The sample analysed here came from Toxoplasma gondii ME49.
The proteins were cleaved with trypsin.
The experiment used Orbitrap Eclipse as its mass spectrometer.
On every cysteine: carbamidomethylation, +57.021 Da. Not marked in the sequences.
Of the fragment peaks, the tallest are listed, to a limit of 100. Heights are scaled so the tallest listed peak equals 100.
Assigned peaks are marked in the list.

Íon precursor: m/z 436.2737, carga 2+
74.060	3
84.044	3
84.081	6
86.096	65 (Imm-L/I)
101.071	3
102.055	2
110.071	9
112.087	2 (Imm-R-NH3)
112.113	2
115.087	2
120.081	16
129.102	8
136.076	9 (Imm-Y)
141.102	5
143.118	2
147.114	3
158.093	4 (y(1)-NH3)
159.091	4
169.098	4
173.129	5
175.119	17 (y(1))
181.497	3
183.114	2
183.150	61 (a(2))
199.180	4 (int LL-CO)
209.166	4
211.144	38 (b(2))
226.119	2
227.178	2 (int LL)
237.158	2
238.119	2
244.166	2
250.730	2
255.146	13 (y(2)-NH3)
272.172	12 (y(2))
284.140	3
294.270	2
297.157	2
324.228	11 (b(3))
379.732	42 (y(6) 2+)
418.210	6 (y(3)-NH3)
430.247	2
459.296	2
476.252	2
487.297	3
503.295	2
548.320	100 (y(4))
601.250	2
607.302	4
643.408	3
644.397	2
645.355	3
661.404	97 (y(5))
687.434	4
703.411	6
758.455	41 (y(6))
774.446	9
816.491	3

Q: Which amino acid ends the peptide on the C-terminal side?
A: The residue is arginine (R).

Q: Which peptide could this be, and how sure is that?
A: LPLLYPR (almost certain)

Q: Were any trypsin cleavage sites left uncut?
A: None were missed.

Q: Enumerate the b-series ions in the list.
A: b2 and b3.

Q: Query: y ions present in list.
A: y1, y2, y4, y5 and y6.

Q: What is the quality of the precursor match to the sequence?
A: The calculated m/z is 436.2736, so the error is +0.1 ppm.